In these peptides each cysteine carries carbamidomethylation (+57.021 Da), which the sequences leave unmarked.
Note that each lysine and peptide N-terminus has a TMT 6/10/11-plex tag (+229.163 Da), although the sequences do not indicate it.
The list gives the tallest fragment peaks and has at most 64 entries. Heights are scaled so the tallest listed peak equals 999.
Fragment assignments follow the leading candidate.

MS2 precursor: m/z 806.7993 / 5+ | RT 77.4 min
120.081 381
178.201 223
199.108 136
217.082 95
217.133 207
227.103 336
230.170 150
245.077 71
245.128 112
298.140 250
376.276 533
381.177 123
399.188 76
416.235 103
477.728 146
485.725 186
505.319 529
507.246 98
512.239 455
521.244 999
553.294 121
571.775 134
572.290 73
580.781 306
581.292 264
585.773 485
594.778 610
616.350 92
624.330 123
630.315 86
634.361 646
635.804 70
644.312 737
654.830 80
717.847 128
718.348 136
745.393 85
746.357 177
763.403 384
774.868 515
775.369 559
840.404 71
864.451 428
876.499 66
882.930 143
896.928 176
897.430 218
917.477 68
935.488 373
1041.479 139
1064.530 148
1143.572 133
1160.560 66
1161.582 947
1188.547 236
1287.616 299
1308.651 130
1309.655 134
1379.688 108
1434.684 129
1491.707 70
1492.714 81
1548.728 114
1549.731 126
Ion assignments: y1 376.276; y2 505.319; y3 634.361; y4 763.403; y5 864.451; y6 935.488; y7 1064.530; y8 1161.582; y8 2+ 581.292; y9 1308.651; y9 2+ 654.830; y10 1379.688; b2 416.235; b3 553.294; b4 624.330; b6 840.404; b7 2+ 477.728; b8 1041.479; b8 2+ 521.244; b9 1188.547; b9 2+ 594.778; b10 1287.616; b10 2+ 644.312; b11 1434.684; b11 2+ 717.847; b12 1491.707; b12 2+ 746.357; b13 1548.728; b13 2+ 774.868; b15 2+ 896.928; y3-H2O 616.350; y4-H2O 745.393; y6-H2O 917.477; y8-H2O 1143.572; y8-H2O 2+ 572.290; b8-H2O 2+ 512.239; b9-H2O 2+ 585.773; b10-NH3 2+ 635.804; a9 1160.560; internal PE-CO 199.108; internal SE 217.082; internal PF-CO 217.133; internal PE 227.103; internal DE 245.077; internal PF 245.128; internal PEA 298.140; internal PEAT 399.188; imm. F 120.081; whole tag 230.170; b11 2+ isotope 718.348; b13 2+ isotope 775.369; b15 2+ isotope 897.430; y9 isotope 1309.655; b12 isotope 1492.714; b13 isotope 1549.731
Leading candidate: ADHASENSFVFGGPFLTDESSLLAFPEATEEEK (95%)
Modifications: only the fixed ones | Elemental formula: C175[13C]8H271N39[15N]2O61 | Calculated mass: 4028.9573 Da | Matched intensity: 91% | Bonds covered: 22 of 32 | Protein match: Carboxylesterase 3B (Ces3b, Q8VCU1) | Location: 458-490 | Species: Mus musculus | Neutral mass: 4028.960 Da | Residues the ladder does not order: A1-D2, S5-E6, P14-F15, L16-L23

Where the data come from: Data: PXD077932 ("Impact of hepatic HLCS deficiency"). The sample originates from Mus musculus. The sample: run type: fraction series; material: liver; genotype: Hlcs floxed; time: 24 h fasted; tmt mix: eGFP-injected control and iCre-injected Hlcs liver knockout; fraction: 13. Enzyme used for proteolysis: trypsin. Instrument = Orbitrap Fusion Lumos; fragmentation = HCD.